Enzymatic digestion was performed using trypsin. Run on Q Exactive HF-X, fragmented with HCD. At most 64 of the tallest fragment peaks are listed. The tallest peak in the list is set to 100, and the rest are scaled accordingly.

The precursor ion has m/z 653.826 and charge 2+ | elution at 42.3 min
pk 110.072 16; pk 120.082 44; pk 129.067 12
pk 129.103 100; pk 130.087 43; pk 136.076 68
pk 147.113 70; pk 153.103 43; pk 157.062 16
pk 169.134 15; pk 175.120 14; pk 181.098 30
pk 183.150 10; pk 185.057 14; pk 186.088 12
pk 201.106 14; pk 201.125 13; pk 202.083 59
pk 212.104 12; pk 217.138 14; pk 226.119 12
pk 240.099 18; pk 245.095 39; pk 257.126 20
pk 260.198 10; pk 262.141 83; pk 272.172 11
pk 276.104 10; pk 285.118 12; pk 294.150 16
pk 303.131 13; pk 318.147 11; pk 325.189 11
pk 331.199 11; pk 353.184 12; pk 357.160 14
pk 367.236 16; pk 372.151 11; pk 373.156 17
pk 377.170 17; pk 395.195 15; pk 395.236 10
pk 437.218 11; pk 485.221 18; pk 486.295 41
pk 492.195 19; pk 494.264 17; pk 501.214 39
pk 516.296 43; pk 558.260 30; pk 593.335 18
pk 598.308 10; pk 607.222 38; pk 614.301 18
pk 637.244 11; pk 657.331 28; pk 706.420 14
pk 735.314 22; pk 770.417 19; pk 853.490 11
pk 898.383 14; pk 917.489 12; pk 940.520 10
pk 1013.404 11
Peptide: SNTSFIVYTM[Oxidation]K (confidence 0.99)
Modified residues: oxidation on M10
Elemental formula: C58H91N13O19S
Bond coverage: 9 of 10
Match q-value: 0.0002
Neutral mass: 1305.637 Da
Stretches of unproven order: S1-N2
Fragment annotation:
pk 110.072 16 "?"; pk 120.082 44 "imm. F"; pk 129.067 12 "?"
pk 129.103 100 "y1-H2O"; pk 130.087 43 "y1-NH3"; pk 136.076 68 "imm. Y"
pk 147.113 70 "y1"; pk 153.103 43 "?"; pk 157.062 16 "?"
pk 169.134 15 "?"; pk 175.120 14 "?"; pk 181.098 30 "?"
pk 183.150 10 "?"; pk 185.057 14 "b2-NH3"; pk 186.088 12 "?"
pk 201.106 14 "?"; pk 201.125 13 "?"; pk 202.083 59 "b2"
pk 212.104 12 "?"; pk 217.138 14 "?"; pk 226.119 12 "?"
pk 240.099 18 "?"; pk 245.095 39 "?"; pk 257.126 20 "?"
pk 260.198 10 "?"; pk 262.141 83 "?"; pk 272.172 11 "?"
pk 276.104 10 "?"; pk 285.118 12 "b3-H2O"; pk 294.150 16 "y2"
pk 303.131 13 "b3"; pk 318.147 11 "?"; pk 325.189 11 "?"
pk 331.199 11 "y3-CH4SO"; pk 353.184 12 "?"; pk 357.160 14 "?"
pk 367.236 16 "?"; pk 372.151 11 "b4-H2O"; pk 373.156 17 "?"
pk 377.170 17 "?"; pk 395.195 15 "y3"; pk 395.236 10 "?"
pk 437.218 11 "?"; pk 485.221 18 "?"; pk 486.295 41 "?"
pk 492.195 19 "?"; pk 494.264 17 "y4-CH4SO"; pk 501.214 39 "?"
pk 516.296 43 "?"; pk 558.260 30 "y4"; pk 593.335 18 "y5-CH4SO"
pk 598.308 10 "?"; pk 607.222 38 "?"; pk 614.301 18 "?"
pk 637.244 11 "?"; pk 657.331 28 "y5"; pk 706.420 14 "y6-CH4SO"
pk 735.314 22 "?"; pk 770.417 19 "y6"; pk 853.490 11 "y7-CH4SO"
pk 898.383 14 "?"; pk 917.489 12 "y7"; pk 940.520 10 "y8-CH4SO"
pk 1013.404 11 "?"